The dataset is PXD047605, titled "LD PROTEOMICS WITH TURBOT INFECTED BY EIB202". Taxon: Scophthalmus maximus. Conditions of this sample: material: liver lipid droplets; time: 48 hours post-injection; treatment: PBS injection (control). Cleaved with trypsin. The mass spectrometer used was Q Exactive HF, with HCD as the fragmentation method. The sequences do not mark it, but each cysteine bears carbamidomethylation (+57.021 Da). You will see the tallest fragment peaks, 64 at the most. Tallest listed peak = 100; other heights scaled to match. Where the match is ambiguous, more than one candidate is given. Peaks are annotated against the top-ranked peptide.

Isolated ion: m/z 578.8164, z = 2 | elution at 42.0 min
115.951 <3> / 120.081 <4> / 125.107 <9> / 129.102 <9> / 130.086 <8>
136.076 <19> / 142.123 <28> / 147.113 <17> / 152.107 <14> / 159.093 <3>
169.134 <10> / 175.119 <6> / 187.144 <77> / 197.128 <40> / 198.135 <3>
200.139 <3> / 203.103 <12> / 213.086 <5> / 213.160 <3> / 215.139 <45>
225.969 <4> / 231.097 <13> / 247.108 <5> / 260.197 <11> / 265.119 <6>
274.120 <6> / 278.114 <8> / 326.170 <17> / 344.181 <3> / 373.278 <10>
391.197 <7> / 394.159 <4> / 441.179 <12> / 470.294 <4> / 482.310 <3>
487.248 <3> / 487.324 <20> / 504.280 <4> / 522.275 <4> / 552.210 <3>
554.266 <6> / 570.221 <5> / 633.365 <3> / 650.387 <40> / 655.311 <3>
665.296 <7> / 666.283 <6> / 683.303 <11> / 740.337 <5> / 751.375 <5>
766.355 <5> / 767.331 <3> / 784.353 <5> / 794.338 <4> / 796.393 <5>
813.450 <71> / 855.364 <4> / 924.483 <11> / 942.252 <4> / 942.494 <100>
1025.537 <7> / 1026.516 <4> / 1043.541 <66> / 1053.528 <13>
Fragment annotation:
- y1 +K, 147.113
- y2 +L, 260.197
- y3 +L, 373.278
- y4 +N, 487.324
- y5 +Y, 650.387
- y6 +Y, 813.450
- y7 +E, 942.494
- y8 +T, 1043.541
- y8²⁺, 522.275
- b2 +LT, 215.139
- b3 +E, 344.181
- b6 +YYN, 784.353
- y1-H2O, 129.102
- y1-NH3, 130.086
- y4-NH3, 470.294
- y5-NH3, 633.365
- y7-H2O, 924.483
- y8-H2O, 1025.537
- y8-NH3, 1026.516
- b2-H2O, 197.128
- b3-H2O, 326.170
- b6-NH3, 767.331
- a2, 187.144
- internal-TE-CO, 203.103
- internal-TE-H2O, 213.086
- internal-TE, 231.097
- internal-YN, 278.114
- internal-YNL, 391.197
- internal-TEY, 394.159
- internal-YYN, 441.179
- internal-YNLL, 504.280
- internal-EYYN, 570.221
- imm(Y), 136.076
Best hit: LTEYYNLLK, probability 0.99
Modified residues: none | Mass error: +0.6 ppm | Matched intensity: 77% | Cleavages seen: 8 of 8 | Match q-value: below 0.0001 | Observed mass: 1155.618 Da | Order not fixed by the main ion series: none